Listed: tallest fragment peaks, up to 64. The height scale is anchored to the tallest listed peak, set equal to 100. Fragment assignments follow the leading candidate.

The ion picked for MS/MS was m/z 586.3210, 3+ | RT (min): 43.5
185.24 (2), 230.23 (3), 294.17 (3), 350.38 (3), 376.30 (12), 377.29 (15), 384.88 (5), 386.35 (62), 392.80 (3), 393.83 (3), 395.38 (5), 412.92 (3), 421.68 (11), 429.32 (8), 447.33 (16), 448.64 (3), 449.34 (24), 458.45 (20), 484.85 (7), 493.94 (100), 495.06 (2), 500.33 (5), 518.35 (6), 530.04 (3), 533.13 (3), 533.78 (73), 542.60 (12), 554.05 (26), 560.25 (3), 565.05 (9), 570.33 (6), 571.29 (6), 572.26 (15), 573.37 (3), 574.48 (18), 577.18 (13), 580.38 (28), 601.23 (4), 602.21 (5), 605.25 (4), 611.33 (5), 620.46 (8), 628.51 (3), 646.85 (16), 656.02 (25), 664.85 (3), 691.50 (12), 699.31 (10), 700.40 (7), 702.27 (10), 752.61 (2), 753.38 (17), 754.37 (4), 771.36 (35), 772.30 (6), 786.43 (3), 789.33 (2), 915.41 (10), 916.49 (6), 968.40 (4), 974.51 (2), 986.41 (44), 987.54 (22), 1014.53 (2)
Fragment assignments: y1 +K[+229.1629] 376.30, y2 +A 447.33, y3 +A 518.35, y4 +S 605.25, y6 +PS[-18.0106] 771.36, y6^2+ 386.35, y7^2+ +A 421.68, b5 699.31, b6 +S 786.43, b7 +E 915.41, b7^2+ 458.45, b8 +A 986.41, b8^2+ 493.94, b9^2+ +P 542.60, b10^2+ +S[-18.0106] 577.18, b11^2+ +S 620.46, b12^2+ +A 656.02, y2-H2O 429.32, y3-H2O 500.33, y6-H2O 753.38, b7-H2O^2+ 449.34, b8-H2O 968.40, b12-H2O^2+ 646.85, b13^2+ or y13-NH3^2+ 691.50, p-H2O^3+ 580.38, y6 13C 772.30, b7 13C 916.49, b8 13C 987.54
Best match: [+229.1629]-ETPAASEAPS[-18.0106]SAAK[+229.1629] (low, 50%) / [+229.1629]-ETPAASEAPSS[-18.0106]AAK[+229.1629] (low, 40%)
Protein's organism: Mus musculus | Precursor neutral mass: 1755.941 Da

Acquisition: Organism of origin: Mus musculus. enzyme=trypsin. The spectra were recorded with CID fragmentation. Fragment tolerance: 0.5 m/z.